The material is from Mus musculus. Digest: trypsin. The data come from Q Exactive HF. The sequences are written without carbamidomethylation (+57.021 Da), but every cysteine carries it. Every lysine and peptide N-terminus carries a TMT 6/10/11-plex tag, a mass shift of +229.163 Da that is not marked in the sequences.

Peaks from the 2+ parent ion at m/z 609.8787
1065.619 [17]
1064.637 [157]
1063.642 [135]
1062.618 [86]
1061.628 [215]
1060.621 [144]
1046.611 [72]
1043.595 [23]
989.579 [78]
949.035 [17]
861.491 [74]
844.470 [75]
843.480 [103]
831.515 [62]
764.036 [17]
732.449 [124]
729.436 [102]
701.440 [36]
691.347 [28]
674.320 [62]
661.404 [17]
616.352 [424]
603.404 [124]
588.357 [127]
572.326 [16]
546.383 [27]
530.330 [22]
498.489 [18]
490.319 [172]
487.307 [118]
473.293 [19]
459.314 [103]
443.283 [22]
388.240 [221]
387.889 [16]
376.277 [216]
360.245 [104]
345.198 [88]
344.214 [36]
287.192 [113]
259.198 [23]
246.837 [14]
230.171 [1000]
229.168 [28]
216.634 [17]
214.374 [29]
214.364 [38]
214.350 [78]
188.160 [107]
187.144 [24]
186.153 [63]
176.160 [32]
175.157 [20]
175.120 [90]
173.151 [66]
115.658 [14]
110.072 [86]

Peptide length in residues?
7 residues.

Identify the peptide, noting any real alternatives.
GTVELNK
ID confidence: firm

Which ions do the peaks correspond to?
- y1+, 376.28
- y2+, 490.32
- y3+, 603.40
- y4+, 732.45
- y5+, 831.52
- b1+, 287.19
- b2+, 388.24
- b3+, 487.31
- b4+, 616.35
- b5+, 729.44
- b6+, 843.48
- y2-NH3+, 473.29
- a1+, 259.20
- a2+, 360.25
- a3+, 459.31
- a4+, 588.36
- a5+, 701.44
- intact tag, 230.17

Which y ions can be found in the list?
y1, y2, y3, y4 and y5.

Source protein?
Xin actin-binding repeat-containing protein 2 (Xirp2, Q4U4S6), residues 746 to 752.

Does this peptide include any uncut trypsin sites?
No, none.

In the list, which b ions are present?
b1, b2, b3, b4, b5 and b6.